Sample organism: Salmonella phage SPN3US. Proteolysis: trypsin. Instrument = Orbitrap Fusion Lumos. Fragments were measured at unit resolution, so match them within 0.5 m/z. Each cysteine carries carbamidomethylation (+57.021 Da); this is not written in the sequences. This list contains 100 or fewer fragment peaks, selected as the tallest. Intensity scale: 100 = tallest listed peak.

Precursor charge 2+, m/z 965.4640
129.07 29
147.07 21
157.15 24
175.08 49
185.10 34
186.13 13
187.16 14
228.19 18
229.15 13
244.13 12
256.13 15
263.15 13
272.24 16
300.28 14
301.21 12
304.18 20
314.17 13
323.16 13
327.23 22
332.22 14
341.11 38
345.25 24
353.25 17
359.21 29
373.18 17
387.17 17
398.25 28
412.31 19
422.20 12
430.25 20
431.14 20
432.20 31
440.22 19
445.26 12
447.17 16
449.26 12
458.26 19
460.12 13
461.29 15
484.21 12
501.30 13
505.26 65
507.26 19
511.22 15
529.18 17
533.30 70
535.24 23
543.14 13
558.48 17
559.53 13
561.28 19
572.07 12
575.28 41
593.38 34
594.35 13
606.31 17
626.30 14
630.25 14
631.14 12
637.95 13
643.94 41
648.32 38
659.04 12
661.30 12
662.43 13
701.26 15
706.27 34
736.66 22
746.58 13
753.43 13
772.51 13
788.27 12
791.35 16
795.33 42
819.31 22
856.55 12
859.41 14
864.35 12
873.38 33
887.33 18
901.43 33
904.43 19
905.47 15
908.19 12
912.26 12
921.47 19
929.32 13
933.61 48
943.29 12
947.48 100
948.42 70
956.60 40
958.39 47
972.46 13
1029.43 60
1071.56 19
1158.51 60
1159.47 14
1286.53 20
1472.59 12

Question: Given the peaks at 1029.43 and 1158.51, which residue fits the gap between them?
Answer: Spacing 129.08 -> glutamate (E), residue mass 129.04.

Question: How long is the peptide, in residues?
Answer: Length: 17 residues.

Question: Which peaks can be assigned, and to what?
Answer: 175.08 y1, 304.18 y2, 432.20 y3, 561.28 y4, 648.32 y5, 795.33 y6, 958.39 y7, 1029.43 y8, 1158.51 y9, 1286.53 y10, 643.94 y10 2+, 701.26 y11 2+, 1472.59 y12, 873.38 y15 2+, 185.10 b2, 272.24 b3, 359.21 b4, 458.26 b5, 529.18 b6, 772.51 b8, 901.43 b9, 972.46 b10, 630.25 y5-H2O, 341.11 b4-H2O, 440.22 b5-H2O, 511.22 b6-H2O, 626.30 b7-H2O, 157.15 a2, 244.13 a3, 430.25 a5, 501.30 a6, 956.60 p-H2O 2+, 1159.47 y9 iso1

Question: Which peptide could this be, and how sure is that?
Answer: LASSVADKEAYFSEQER
Assignment confidence: 0.99
Could also be: none

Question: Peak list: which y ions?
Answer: y1, y2, y3, y4, y5, y6, y7, y8, y9, y10, y11, y12 and y15.